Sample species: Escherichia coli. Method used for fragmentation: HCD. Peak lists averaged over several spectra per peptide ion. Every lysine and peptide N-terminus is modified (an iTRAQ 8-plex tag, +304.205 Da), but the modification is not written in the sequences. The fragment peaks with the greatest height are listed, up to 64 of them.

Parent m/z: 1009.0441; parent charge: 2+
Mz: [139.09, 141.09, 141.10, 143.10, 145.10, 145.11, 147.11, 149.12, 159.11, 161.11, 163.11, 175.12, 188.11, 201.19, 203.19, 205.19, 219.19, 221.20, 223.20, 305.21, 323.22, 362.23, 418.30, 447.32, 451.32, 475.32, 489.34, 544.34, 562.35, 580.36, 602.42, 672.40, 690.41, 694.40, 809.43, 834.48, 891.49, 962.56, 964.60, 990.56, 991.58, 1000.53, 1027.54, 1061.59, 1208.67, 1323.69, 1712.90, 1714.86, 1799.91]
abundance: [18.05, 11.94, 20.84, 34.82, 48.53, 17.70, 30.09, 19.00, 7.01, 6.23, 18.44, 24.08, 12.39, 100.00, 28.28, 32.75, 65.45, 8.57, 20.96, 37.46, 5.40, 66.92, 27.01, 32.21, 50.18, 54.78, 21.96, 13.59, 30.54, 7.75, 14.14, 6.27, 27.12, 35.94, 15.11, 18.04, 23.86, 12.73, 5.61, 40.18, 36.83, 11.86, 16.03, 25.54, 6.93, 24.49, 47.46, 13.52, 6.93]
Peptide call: GLSQGSGVAFDNEK - almost certain, 99%
Formula: C73[13C]14H141N23[15N]2O29
Theoretical neutral mass: 2016.0737 Da
Matched intensity: 43%
Cleavages seen: 11 of 13
Protein match: Maltoporin (lamB, P02943)
Protein positions: 270-283
Protein's organism: Escherichia coli
Assigned peaks:
* 305.21 = intact tag
* 362.23 = b1
* 447.32 = a2
* 451.32 = y1
* 475.32 = b2
* 544.34 = b3-H2O
* 562.35 = b3
* 580.36 = y2
* 672.40 = b4-H2O
* 690.41 = b4
* 694.40 = y3
* 809.43 = y4
* 891.49 = b7
* 962.56 = a8
* 990.56 = b8
* 1000.53 = parent-NH3++
* 1027.54 = y6
* 1061.59 = b9
* 1208.67 = b10
* 1323.69 = b11